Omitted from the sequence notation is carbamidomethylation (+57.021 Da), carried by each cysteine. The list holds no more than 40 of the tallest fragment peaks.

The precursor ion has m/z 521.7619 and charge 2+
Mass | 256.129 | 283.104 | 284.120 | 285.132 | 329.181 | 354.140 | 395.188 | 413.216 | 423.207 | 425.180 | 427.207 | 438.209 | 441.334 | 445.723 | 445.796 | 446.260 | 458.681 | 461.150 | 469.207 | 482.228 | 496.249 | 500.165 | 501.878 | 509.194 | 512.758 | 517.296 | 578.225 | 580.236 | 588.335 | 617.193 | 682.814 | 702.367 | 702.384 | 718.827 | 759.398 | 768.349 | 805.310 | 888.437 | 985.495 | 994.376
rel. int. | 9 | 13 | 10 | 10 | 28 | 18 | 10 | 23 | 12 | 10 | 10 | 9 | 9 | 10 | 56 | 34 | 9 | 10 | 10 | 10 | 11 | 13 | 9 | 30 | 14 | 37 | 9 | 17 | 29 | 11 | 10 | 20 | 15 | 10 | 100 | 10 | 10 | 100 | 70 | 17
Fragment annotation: {"446.260": "y4", "517.296": "y5 +A", "588.335": "y6 +A", "702.384": "y7 +N", "759.398": "y8 +G", "888.437": "y9 +E", "985.495": "y10 +P", "284.120": "b3 +GPE", "329.181": "y3-18", "509.194": "b6-17", "580.236": "b7-17", "256.129": "a3", "512.758": "prec-18^2+", "469.207": "internal PEGNA"}
Candidate sequences:
  GPEGNAAVEAK (99%)
Molecular formula: C43H71N13O17; Mass error: +0.2 ppm; Explained intensity: 59%; Source protein: Serine hydroxymethyltransferase (glyA, Q9A8J6); Location: 403-413; Termini: one end was not made by the enzyme; Residues whose order the peaks leave open: V8-K11

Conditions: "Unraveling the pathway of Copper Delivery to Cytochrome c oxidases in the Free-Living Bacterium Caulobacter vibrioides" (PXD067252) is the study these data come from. The biological material was derived from Caulobacter vibrioides NA1000. Sample details: strain: NA1000; material: whole cells. Protein digestion was performed with trypsin. Instrument: timsTOF Pro.